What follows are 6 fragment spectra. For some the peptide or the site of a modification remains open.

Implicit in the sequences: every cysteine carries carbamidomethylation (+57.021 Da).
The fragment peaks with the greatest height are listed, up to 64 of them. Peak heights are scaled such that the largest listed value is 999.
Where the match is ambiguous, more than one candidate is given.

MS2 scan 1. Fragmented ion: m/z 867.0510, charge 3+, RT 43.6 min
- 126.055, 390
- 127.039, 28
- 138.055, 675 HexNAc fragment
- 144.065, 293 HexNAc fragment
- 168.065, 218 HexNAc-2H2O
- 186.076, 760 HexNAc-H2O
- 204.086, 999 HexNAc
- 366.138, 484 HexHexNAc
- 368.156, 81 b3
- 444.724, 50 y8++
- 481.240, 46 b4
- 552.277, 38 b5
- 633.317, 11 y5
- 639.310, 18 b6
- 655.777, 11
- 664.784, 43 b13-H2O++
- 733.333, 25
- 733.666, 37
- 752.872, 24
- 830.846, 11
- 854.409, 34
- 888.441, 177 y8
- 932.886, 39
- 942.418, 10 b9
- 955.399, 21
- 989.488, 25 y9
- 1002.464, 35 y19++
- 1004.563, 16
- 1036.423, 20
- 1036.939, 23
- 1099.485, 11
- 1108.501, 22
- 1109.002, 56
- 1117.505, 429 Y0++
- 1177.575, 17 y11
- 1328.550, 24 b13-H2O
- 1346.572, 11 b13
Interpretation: TEHLASSSEDSTTPSAQTQEK with O-linked sugar of composition HexNAc1Hex1 (+365.132 Da); the site is not settled
Confidence in the match: good, 90%

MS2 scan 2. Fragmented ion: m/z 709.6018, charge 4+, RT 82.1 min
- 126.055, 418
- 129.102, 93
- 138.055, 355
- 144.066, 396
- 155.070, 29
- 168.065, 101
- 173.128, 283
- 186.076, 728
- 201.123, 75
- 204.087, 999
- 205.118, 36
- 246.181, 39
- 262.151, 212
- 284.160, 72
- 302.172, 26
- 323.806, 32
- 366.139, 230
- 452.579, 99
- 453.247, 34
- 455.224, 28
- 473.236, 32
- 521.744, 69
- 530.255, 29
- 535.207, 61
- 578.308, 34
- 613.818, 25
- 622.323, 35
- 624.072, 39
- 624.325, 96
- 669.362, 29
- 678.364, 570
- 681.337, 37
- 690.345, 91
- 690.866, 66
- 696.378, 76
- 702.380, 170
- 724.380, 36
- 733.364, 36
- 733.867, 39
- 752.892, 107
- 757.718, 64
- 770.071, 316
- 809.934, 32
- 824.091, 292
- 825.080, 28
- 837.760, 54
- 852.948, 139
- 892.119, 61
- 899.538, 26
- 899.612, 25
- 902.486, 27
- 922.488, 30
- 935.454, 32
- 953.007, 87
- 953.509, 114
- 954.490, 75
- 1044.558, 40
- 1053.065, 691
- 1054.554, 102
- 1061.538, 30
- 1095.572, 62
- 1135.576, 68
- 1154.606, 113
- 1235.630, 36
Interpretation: unidentified

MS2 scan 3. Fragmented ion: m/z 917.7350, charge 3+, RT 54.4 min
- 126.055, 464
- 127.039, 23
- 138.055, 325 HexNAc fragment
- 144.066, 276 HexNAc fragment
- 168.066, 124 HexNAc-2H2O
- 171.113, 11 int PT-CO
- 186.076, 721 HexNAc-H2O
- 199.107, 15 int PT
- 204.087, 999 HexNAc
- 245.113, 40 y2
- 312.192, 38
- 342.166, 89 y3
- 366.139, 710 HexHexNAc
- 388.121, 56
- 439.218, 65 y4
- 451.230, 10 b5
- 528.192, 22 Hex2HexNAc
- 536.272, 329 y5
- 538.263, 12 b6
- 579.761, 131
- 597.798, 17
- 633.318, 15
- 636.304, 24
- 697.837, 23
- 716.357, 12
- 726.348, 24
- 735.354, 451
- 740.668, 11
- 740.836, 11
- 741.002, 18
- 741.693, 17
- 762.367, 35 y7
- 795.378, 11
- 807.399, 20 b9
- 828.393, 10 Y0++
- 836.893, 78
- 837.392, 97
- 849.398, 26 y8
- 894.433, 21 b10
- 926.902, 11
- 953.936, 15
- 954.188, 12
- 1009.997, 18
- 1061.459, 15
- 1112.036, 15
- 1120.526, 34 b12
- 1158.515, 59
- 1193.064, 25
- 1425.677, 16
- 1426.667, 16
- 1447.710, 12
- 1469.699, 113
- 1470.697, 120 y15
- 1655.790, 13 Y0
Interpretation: QGPPASPTASPEPPPPE with O-linked sugar of composition HexNAc3Hex3 (+1095.397 Da) (unlocalised)
Confidence in the match: good, 90%

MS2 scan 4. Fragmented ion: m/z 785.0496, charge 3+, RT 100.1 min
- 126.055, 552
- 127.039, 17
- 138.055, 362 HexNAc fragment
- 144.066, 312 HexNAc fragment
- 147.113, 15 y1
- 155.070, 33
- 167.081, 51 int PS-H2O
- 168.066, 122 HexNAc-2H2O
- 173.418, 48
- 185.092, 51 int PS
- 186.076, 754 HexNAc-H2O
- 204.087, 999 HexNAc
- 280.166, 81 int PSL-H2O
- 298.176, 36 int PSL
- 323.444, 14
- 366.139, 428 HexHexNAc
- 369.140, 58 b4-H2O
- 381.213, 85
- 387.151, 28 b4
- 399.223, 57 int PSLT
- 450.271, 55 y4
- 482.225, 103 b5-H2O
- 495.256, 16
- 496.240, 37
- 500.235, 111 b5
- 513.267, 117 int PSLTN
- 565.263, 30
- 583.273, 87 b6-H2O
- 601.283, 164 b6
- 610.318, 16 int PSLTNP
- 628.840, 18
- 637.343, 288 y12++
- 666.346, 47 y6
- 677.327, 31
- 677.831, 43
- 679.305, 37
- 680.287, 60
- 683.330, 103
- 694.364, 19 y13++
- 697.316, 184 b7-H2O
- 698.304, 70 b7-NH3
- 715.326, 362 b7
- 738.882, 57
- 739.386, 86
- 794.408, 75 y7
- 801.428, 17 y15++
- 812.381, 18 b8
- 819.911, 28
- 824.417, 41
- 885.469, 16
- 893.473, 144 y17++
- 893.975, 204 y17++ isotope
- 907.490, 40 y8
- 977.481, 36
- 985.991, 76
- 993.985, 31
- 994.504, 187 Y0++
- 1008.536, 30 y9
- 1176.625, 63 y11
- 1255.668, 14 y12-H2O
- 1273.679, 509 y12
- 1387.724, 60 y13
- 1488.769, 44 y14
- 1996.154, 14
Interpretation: SDPSLTNPPATIQTDGFVK + O-linked sugar of composition HexNAc1Hex1 (+365.132 Da) (site open)
Confidence in the match: good, 90%

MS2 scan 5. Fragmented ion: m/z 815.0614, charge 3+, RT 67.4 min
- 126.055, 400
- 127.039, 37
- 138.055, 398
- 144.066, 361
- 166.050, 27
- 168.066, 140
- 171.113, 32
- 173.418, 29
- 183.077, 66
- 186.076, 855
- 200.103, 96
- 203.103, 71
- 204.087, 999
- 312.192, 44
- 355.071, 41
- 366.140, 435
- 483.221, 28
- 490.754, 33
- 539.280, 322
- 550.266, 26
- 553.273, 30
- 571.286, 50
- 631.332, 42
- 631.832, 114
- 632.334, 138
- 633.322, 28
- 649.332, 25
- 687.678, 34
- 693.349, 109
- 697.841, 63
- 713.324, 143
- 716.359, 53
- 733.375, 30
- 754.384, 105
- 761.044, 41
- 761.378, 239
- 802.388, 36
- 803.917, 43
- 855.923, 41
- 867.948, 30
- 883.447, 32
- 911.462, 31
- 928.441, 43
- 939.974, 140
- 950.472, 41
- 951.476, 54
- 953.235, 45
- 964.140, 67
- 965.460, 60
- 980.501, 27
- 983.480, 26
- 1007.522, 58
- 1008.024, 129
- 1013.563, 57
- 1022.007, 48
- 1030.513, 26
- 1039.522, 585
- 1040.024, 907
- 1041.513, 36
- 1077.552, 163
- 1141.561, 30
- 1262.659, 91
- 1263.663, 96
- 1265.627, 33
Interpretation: no peptide assigned

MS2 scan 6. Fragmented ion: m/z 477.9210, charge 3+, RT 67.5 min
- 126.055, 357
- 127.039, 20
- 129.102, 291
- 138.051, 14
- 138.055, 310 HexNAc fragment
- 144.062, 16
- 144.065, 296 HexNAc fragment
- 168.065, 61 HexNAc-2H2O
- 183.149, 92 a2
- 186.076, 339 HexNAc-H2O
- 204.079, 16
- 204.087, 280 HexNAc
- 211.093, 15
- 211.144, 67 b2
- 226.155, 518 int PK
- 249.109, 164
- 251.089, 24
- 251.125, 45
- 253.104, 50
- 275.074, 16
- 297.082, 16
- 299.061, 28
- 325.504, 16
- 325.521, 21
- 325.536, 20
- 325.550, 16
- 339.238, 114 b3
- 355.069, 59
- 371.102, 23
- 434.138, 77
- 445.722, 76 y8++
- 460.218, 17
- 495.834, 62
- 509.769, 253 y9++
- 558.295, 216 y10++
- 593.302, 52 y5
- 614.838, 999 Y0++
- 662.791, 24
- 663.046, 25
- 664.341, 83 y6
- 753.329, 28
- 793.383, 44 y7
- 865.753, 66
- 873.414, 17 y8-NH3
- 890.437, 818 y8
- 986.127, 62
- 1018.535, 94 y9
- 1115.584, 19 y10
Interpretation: IPKPEASFSPR + O-linked sugar of composition HexNAc1 (+203.079 Da) (site open)
Confidence in the match: good, 90%

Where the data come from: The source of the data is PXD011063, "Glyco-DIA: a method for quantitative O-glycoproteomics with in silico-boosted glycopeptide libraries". The analysed material came from Homo sapiens. Sample conditions: material: serum; depletion: top 12 abundant proteins depleted; extract: Jacalin lectin enrichment (T/Tn glycopeptides), high-pH fractionated. The peptides result from digestion with trypsin. MS2 spectra: HCD, acquired on Orbitrap Fusion.